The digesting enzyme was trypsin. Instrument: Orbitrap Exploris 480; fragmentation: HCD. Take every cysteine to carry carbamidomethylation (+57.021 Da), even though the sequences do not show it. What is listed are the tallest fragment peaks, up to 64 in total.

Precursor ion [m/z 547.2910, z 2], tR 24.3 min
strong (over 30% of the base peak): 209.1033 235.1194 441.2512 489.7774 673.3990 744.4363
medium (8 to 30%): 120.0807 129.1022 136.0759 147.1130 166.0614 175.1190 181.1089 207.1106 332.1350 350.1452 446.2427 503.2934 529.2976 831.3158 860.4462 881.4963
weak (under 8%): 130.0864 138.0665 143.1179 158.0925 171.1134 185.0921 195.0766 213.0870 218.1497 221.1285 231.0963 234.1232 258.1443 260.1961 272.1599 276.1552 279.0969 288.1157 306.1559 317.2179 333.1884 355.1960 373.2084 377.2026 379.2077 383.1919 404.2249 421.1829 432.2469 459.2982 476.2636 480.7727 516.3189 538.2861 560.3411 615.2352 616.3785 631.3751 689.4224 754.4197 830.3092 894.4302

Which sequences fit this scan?
DPHAGLVATGR [near certain]

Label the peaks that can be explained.
175.1190 (y1), 333.1884 (y3), 404.2249 (y4), 503.2934 (y5), 616.3785 (y6), 673.3990 (y7), 744.4363 (y8), 881.4963 (y9), 441.2512 (y9 2+), 489.7774 (y10 2+), 213.0870 (b2), 350.1452 (b3), 421.1829 (b4), 158.0925 (y1-NH3), 432.2469 (y9-H2O 2+), 480.7727 (y10-H2O 2+), 195.0766 (b2-H2O), 332.1350 (b3-H2O), 185.0921 (a2), 538.2861 (precursor-H2O 2+), 143.1179 (internal GL-CO), 171.1134 (internal GL), 181.1089 (internal HA-CO), 209.1033 (internal HA), 235.1194 (internal PH), 272.1599 (internal VAT), 306.1559 (internal PHA), 379.2077 (internal HAGL), 476.2636 (internal PHAGL)

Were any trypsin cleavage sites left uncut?
Count: 0.